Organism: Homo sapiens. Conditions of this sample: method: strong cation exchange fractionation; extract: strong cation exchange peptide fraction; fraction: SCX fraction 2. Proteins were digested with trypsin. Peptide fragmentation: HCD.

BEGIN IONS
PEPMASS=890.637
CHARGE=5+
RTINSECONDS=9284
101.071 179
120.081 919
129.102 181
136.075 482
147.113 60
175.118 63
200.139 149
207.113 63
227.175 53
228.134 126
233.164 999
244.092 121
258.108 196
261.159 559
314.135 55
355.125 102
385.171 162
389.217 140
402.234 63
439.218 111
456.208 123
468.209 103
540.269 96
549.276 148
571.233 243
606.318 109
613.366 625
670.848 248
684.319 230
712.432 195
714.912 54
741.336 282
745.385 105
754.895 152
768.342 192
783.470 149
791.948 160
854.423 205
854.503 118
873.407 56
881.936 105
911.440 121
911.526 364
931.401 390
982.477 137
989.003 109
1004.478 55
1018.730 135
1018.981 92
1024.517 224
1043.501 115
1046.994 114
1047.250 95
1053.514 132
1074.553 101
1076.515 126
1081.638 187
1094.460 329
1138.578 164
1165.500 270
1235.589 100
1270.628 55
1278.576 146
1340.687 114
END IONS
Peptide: FIQENIFGIC[+57.0215]PHMTEDNKDLIQGKDLLIAYYDVDYEK at M+1
Probability correct: 0.90
Elemental formula: C201H303N47O63S2; Monoisotopic mass: 4447.1392 Da; Source protein: Protein disulfide-isomerase A3 (PDIA3, P30101); Organism: Homo sapiens; Stretches of unproven order: F1-I2, E4-I6, F7-L27, D32-D34, Y35-E36
Peak labels: 101.07 -> imm(Q); 120.08 -> imm(F); 129.10 -> y1-H2O+; 136.08 -> imm(Y); 147.11 -> y1+; 233.16 -> a2+; 261.16 -> b2+; 389.22 -> b3+; 439.22 -> y3+; 745.39 -> b6+; 768.34 -> y6+; 931.40 -> y7+; 1094.46 -> y8+; 1165.50 -> y9+; 1278.58 -> y10+